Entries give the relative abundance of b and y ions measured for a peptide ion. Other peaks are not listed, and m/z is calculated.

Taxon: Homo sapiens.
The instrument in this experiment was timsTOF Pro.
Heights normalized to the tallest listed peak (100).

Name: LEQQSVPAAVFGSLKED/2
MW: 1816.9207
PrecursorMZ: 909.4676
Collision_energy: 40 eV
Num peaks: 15
371.193 77 b3
499.251 56 b4
586.283 23 b5
591.298 96 y5
648.320 100 y6
685.352 81 b6
795.388 24 y7
853.441 53 b8
924.479 48 b9
965.494 58 y9
1036.531 34 y10
1133.584 68 y11
1314.669 69 b13
1319.684 69 y13
1575.801 74 y15

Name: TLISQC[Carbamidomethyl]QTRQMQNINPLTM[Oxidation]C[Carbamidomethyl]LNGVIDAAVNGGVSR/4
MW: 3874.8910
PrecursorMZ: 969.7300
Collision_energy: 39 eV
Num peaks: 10
215.139 95 b2
674.329 91 b11++
688.374 9 y7
738.358 56 b12++
830.448 35 y9
945.475 100 y10
1144.080 83 y22++
1201.102 62 y23++
1331.632 65 b22++
1409.677 8 b24++

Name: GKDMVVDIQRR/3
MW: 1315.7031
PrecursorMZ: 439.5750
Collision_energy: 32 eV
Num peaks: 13
286.685 43 y4++
301.151 84 b3
331.220 26 y2
432.191 50 b4
443.267 63 y7++
459.279 15 y3
508.787 100 y8++
531.260 40 b5
566.301 53 y9++
571.803 25 b10++
572.363 28 y4
687.390 37 y5
786.458 31 y6

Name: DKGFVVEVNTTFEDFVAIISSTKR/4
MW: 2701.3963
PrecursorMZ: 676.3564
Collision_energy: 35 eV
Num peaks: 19
303.214 6 y2
438.269 39 y8++
448.219 38 b4
491.294 63 y4
547.287 35 b5
578.326 71 y5
618.851 61 y11++
646.356 62 b6
691.410 55 y6
756.906 7 y13++
775.398 44 b7
804.494 51 y7
807.430 54 y14++
874.467 28 b8
875.531 100 y8
914.976 7 y16++
974.599 15 y9
988.510 35 b9
1236.695 49 y11